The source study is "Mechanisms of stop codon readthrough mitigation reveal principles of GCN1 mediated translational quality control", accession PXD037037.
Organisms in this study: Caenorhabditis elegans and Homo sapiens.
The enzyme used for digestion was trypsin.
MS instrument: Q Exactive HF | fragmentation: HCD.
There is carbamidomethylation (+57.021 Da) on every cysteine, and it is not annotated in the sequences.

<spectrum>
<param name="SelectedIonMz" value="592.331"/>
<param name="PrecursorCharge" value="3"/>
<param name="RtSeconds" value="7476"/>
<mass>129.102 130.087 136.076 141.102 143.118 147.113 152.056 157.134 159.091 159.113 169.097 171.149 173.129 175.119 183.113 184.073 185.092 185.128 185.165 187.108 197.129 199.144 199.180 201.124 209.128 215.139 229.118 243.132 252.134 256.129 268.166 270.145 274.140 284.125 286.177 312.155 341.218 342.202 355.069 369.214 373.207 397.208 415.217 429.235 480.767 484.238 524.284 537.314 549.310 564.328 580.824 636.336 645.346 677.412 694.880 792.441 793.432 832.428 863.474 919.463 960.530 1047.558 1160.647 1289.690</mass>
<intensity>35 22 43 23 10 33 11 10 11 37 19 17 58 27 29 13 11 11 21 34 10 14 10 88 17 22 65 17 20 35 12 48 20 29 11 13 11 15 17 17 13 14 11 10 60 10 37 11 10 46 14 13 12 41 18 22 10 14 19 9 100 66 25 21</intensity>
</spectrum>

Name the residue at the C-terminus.
Lysine, written K.

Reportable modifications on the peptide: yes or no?
The answer is no.

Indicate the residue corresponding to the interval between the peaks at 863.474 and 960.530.
Taking the difference yields 97.056, in agreement with proline (P), residue mass 97.053.

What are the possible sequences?
- ISSVVELSPADIGGFRK - firm

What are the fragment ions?
960.530 (y9), 201.124 (b2), 1047.558 (y10), 229.118 (internal-VE), 480.767 (y9++), 173.129 (a2), 270.145 (b3-H2O), 564.328 (y5), 677.412 (y6), 159.113 (internal-SV-CO), 524.284 (y10++), 129.102 (y1-H2O), 256.129 (internal-SPA), 187.108 (internal-SV), 147.113 (y1), 183.113 (b2-H2O), 284.125 (internal-PAD), 1160.647 (y11), 141.102 (internal-PA-CO), 792.441 (y7), 130.087 (y1-NH3), 1289.690 (y12), 274.140 (internal-SSV), 169.097 (internal-PA), 863.474 (y8), 694.880 (y13++), 369.214 (b4-H2O), 171.149 (internal-VV-CO), 342.202 (internal-VEL), 199.144 (internal-VV), 397.208 (internal-PADI), 580.824 (y11++), 373.207 (internal-SSVV), 636.336 (y12-H2O++), 268.166 (internal-SVV-H2O), 645.346 (y12++), 185.092 (internal-SP), 286.177 (internal-SVV), 415.217 (internal-SVVE), 429.235 (internal-VELS)

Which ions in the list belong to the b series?
b2.